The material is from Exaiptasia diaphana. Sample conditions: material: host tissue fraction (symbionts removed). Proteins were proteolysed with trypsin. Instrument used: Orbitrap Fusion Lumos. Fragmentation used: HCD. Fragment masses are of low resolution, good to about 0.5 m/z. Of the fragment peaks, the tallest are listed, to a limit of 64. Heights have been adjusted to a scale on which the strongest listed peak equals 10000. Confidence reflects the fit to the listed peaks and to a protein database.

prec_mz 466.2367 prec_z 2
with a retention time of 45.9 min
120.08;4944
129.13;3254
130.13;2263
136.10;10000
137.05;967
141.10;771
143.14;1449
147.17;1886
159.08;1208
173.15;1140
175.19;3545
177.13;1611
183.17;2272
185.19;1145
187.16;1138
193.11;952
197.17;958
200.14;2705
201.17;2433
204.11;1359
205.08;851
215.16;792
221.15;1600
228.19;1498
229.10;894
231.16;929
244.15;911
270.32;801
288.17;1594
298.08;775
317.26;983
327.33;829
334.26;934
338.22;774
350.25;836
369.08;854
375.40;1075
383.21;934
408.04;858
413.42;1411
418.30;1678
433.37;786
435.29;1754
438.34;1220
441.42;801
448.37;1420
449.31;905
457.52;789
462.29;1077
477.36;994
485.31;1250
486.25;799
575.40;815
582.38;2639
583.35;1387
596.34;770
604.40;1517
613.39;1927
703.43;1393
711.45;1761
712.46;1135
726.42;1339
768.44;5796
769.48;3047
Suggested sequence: YGEFFIR (prob. 99%)
Modified residues: none; Bond coverage: 6 of 6; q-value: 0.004; Taxon: Exaiptasia diaphana; Order not fixed by the main ion series: none
Peaks accounted for: 120.08 = imm(F), 175.19 = y(1), 193.11 = a(2), 221.15 = b(2), 288.17 = y(2), 350.25 = b(3), 418.30 = y(3)-NH3, 435.29 = y(3), 582.38 = y(4), 711.45 = y(5), 768.44 = y(6), 769.48 = y(6) isotope